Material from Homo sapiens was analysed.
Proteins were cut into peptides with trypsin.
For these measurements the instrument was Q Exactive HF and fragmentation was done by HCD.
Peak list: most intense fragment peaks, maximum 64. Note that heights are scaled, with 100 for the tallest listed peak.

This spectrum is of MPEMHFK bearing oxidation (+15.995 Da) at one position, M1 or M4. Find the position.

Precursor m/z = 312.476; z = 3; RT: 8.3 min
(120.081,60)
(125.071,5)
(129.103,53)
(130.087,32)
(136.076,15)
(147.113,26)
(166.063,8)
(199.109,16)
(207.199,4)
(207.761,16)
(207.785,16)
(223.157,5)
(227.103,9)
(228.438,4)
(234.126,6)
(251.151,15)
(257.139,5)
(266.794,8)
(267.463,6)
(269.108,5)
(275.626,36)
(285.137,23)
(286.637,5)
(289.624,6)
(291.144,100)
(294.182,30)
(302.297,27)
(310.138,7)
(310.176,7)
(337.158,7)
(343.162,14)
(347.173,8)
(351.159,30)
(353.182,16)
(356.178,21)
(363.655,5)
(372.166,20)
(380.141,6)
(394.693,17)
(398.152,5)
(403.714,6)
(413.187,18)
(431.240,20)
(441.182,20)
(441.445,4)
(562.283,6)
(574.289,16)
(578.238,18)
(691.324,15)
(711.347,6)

M1 carries the modification: M(ox)PEMHFK. It is M1, and not M4, that fits y6^2 at 394.693, y4 at 562.283 and y5 at 691.324.

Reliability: 0.99
Peak labels: 147.113 = y1; 294.182 = y2; 431.240 = y3; 562.283 = y4; 691.324 = y5; 394.693 = y6^2; 129.103 = y1-H2O; 130.087 = y1-NH3; 337.158 = y5-H2O^2; 310.138 = b3-CH4SO; 441.182 = b4-CH4SO; 578.238 = b5-CH4SO; 291.144 = prec-CH4SO^3; 380.141 = int(EMH-H2O); 398.152 = int(EMH); 120.081 = F immonium